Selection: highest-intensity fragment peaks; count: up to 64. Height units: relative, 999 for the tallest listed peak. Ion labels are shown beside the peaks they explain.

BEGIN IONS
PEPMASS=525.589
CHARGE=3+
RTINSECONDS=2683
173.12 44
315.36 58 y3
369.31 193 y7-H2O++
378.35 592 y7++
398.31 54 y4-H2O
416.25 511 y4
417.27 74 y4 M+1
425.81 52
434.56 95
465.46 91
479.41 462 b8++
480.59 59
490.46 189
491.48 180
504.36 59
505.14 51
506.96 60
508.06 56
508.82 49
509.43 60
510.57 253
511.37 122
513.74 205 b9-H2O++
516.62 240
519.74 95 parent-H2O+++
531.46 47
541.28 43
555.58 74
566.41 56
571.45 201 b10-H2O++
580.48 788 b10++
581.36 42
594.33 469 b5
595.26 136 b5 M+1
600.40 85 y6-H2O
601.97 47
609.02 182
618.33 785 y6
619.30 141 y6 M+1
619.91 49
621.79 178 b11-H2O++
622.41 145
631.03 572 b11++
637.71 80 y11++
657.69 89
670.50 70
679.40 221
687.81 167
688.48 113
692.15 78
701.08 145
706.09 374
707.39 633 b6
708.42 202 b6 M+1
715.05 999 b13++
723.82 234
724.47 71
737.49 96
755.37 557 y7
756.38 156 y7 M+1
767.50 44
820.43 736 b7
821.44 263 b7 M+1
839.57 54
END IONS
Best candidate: M(ox)AT(-h2o)YEILHSDTPAK (55%) / M(ox)ATYE(-h2o)ILHSDTPAK (20%) / something else (25%)
Neutral mass: 1573.745 Da

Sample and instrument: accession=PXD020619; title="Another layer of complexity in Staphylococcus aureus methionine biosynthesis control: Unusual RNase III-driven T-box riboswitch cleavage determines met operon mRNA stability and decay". organism=Staphylococcus aureus subsp. aureus str. Newman. The sample: strain: Newman; material: cells; medium: chemically defined medium without methionine; treatment: methionine addition after methionine deprivation; dose: 10 mM methionine; time: 60 min after methionine addition; method: Orbitrap Elite, label-free. The digestion used trypsin. Which fragmentation method? CID. Expect fragment mass errors of up to 0.5 m/z.